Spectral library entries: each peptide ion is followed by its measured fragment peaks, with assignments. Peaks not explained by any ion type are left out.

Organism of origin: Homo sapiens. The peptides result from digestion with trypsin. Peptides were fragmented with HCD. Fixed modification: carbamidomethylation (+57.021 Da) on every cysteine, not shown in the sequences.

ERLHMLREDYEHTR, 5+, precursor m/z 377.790
m=672.330 h=15 [b10 2+]
m=609.797 h=14 [y9 2+]
m=590.798 h=30 [b9 2+]
m=581.793 h=8 [b9-H2O 2+]
m=542.269 h=10 [y4]
m=536.294 h=17 [b4]
m=514.263 h=7 [int LRED]
m=496.234 h=10 [y11 3+]
m=450.546 h=34 [y10 3+]
m=413.225 h=33 [y3]
m=406.867 h=17 [y9 3+]
m=399.235 h=8 [b3]
m=395.216 h=7 [y3-H2O]
m=394.201 h=24 [b9 3+]
m=374.787 h=13 [precursor-NH3 5+ 2nd isotope]
m=374.587 h=27 [precursor-NH3 5+ isotope]
m=374.387 h=72 [precursor-NH3 5+]
m=374.186 h=73 [precursor-H2O 5+]
m=353.169 h=10 [y5 2+]
m=286.151 h=16 [b2]
m=276.167 h=63 [y2]
m=269.124 h=11 [b2-NH3]
m=268.651 h=18 [b4 2+]
m=268.140 h=7 [b2-H2O]
m=259.645 h=8 [b4-H2O 2+]
m=239.114 h=12 [int HT]
m=207.117 h=19 [y3 2+]
m=198.111 h=9 [y3-H2O 2+]
m=175.119 h=24 [y1]
m=136.076 h=30 [Y immonium]
m=110.072 h=100 [H immonium]
m=104.053 h=13 [M immonium]
m=102.055 h=21 [a1]
Estimated confidence: almost certain